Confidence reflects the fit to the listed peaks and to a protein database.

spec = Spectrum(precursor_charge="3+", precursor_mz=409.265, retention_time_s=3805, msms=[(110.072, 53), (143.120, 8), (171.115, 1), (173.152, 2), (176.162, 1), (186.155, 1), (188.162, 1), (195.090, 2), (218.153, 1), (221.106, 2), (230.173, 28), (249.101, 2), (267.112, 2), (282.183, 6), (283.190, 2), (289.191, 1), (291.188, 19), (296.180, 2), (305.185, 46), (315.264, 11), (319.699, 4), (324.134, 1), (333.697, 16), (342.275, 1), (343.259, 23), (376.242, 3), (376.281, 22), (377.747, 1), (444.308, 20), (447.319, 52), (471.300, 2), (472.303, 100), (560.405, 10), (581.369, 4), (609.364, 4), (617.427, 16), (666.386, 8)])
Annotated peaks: 110.072 = Imm-H, 143.120 = int. GL-CO, 171.115 = int. GL, 195.090 = int. HG, 230.173 = whole tag, 267.112 = int. Q[Deamidated]H, 296.180 = b3-H2O 2+, 305.185 = b3 2+, 315.264 = a1, 324.134 = int. Q[Deamidated]HG, 333.697 = b4 2+, 343.259 = b1, 376.281 = y1, 377.747 = y5 2+, 444.308 = a2, 447.319 = y2, 472.303 = b2, 560.405 = y3, 581.369 = a3, 609.364 = b3, 617.427 = y4, 666.386 = b4
Peptide call: [TMT6plex]-LQ[Deamidated]HGLAK[TMT6plex]
Probability correct: 99%
Chemical formula: C50[13C]8H98N12[15N]2O14; Cleavages seen: 6 of 6; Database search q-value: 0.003; Species: Desulfitobacterium hafniense; Residues whose order the peaks leave open: none

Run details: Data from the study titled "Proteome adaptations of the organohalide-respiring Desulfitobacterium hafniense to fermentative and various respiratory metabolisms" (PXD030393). The sample comes from Desulfitobacterium hafniense DCB-2. Sample details: strain: DCB-2; material: cells; extract: OFF-Gel peptide fraction; fraction: 09. Protease: trypsin. Measured on Orbitrap Fusion Lumos (HCD).